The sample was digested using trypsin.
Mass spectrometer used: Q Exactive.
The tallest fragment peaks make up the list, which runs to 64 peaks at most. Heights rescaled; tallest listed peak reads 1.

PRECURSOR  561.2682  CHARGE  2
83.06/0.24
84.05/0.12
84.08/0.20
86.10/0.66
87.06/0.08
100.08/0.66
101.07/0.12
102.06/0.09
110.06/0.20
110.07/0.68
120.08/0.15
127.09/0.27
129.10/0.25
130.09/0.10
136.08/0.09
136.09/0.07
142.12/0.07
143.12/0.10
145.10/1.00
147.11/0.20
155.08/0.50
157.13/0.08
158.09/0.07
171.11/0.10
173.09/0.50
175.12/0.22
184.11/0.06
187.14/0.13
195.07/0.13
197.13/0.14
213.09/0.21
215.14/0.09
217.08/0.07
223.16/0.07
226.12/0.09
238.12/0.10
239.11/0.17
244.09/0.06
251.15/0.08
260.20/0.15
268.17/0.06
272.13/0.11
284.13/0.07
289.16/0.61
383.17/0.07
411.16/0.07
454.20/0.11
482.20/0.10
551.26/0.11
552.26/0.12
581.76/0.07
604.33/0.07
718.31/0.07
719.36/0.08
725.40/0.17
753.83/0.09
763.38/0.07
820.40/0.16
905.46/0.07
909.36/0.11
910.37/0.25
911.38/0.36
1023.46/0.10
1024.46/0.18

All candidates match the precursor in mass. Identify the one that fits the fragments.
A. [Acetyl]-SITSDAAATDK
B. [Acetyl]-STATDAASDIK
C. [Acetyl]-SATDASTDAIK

Pick B, [Acetyl]-STATDAASDIK. Matched b and y fragment ions: 1 for A, 5 for B and 3 for C.

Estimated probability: 90%
Matched peaks: 86.10 (imm. L/I), 129.10 (y1-H2O), 213.09 (b2-H2O), 147.11 (y1), 84.08 (imm. K-NH3), 820.40 (y8), 260.20 (y2), 552.26 (parent-H2O++), 130.09 (y1-NH3), 102.06 (a1), 719.36 (y7), 284.13 (b3-H2O), 604.33 (y6)